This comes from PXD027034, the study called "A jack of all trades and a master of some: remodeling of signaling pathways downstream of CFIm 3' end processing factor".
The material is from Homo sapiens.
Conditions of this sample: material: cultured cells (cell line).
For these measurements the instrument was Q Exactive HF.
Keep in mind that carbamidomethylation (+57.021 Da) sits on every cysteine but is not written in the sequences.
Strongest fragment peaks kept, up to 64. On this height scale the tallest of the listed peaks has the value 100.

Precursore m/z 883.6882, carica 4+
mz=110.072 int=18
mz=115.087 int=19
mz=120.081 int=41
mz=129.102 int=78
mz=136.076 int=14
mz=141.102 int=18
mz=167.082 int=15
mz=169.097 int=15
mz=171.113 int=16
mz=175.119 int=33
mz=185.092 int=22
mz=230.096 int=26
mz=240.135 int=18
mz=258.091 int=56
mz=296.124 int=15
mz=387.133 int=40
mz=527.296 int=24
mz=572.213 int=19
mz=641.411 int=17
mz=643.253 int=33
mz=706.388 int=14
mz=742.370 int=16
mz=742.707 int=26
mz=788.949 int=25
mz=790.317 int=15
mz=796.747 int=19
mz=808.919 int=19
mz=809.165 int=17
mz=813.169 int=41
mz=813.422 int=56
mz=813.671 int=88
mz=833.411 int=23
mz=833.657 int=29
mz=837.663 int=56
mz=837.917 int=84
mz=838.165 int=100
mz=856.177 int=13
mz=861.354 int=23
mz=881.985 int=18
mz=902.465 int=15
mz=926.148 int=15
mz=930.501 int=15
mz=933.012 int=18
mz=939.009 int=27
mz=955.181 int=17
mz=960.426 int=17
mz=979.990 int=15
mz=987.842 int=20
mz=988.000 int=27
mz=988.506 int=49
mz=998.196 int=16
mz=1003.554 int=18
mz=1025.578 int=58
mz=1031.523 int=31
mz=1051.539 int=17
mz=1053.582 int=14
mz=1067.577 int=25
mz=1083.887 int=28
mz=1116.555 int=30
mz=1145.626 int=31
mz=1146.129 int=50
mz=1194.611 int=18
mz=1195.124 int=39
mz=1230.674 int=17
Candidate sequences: no reliable match